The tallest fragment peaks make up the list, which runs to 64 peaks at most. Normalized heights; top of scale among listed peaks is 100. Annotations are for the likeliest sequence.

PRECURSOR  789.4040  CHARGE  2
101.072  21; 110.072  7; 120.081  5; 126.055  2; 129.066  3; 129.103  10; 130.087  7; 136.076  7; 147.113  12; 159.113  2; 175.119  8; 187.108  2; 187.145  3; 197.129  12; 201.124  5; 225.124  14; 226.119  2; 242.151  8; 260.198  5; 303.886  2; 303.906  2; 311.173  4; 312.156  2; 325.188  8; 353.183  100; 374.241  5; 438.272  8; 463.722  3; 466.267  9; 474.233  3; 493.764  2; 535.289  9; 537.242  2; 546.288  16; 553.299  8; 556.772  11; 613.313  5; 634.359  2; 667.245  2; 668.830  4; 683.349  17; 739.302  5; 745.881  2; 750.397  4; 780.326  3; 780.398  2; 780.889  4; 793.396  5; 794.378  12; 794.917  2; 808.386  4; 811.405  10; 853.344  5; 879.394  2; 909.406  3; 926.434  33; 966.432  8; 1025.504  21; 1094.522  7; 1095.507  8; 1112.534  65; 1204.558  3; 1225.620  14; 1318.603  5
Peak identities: [(353.183, "b3+"), (1112.534, "y10+"), (926.434, "y8+"), (101.072, "Imm-Q"), (1025.504, "y9+"), (683.349, "y6+"), (546.288, "y5+"), (1225.620, "y11+"), (225.124, "b2+"), (147.113, "y1+"), (197.129, "a2+"), (794.378, "y7-NH3+"), (556.772, "y10++"), (811.405, "y7+"), (129.103, "y1-H2O+"), (535.289, "b5-H2O+"), (466.267, "b4+"), (553.299, "b5+"), (438.272, "a4+"), (242.151, "internal LQ"), (1095.507, "y10-NH3+"), (325.188, "a3+"), (1094.522, "y10-H2O+"), (130.087, "y1-NH3+"), (110.072, "Imm-H"), (613.313, "y11++"), (1318.603, "b12+"), (374.241, "y3+"), (793.396, "y7-H2O+"), (260.198, "y2+"), (201.124, "internal IS"), (780.889, "p-NH3++"), (668.830, "y12-NH3++"), (1204.558, "b11+"), (909.406, "y8-NH3+"), (463.722, "y8++"), (159.113, "internal SV-CO"), (780.398, "p-H2O++"), (187.108, "internal SV"), (634.359, "b6-H2O+")]
Proposed peptide: (pyro)-QLQISVDQHGDNLK
Conf.: secure, 99%
Runners-up: none found
PTMs: cyclisation to pyroglutamate on the N-terminus | Formula: C67H108N20O24 | Calculated mass: 1576.7845 Da | Precursor error: +5.6 ppm | Share of listed intensity explained: 86% | Protein: Keratin, type II cytoskeletal 4 (KRT4, P19013) | Residues: 336-349 | Stretches of unproven order: Q1-L2, G10-D11

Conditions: The sample originates from Homo sapiens. The sample: material: stimulated saliva; extract: LysC and trypsin digest; method: nano-LC C18 reversed phase, Q Exactive HF, top12 DDA HCD. Fragmented using HCD.